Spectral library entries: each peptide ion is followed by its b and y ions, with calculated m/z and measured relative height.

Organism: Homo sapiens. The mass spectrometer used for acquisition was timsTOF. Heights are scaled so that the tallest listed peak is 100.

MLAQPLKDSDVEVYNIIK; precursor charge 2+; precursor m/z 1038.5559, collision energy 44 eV
245.132 79 b2
316.169 36 b3
444.228 98 b4
650.387 41 y5
749.456 84 y6
782.459 85 b7
1099.545 32 b10
1198.614 45 b11
1589.788 100 b14

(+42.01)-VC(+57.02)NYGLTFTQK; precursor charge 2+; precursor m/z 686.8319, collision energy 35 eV
302.117 86 b2
376.219 80 y3
416.160 56 b3
523.287 37 y4
579.223 29 b4
624.335 42 y5
636.245 52 b5
737.419 27 y6
794.441 100 y7
957.504 67 y8
1071.547 54 y9
1231.578 18 y10

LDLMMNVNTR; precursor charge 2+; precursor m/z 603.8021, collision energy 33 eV
229.118 29 b2
342.202 46 b3
390.210 22 y3
473.243 21 b4
489.278 16 y4
603.321 41 y5
604.283 16 b5
734.361 100 y6
865.402 47 y7
978.486 18 y8
1093.513 17 y9

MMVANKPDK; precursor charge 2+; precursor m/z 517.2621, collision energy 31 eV
262.140 4 y2
263.088 18 b2
359.193 29 y3
362.157 6 b3
433.194 2 b4
487.287 14 y4
547.237 2 b5
601.330 24 y5
672.367 67 y6
675.332 5 b6
771.436 100 y7
772.384 3 b7
887.411 5 b8
902.476 13 y8

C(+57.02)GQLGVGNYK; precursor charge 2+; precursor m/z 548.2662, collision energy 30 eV
310.176 22 y2
346.118 42 b3
424.219 16 y3
459.202 22 b4
481.241 42 y4
516.224 25 b5
580.309 31 y5
615.292 16 b6
637.330 100 y6
672.313 10 b7
750.414 68 y7
786.356 22 b8
878.473 11 y8
935.495 29 y9

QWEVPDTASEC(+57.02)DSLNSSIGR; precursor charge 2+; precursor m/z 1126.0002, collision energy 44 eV
345.224 100 y3
444.188 76 b3
543.256 72 b4
633.331 48 y6
755.336 67 b6
1108.505 76 y10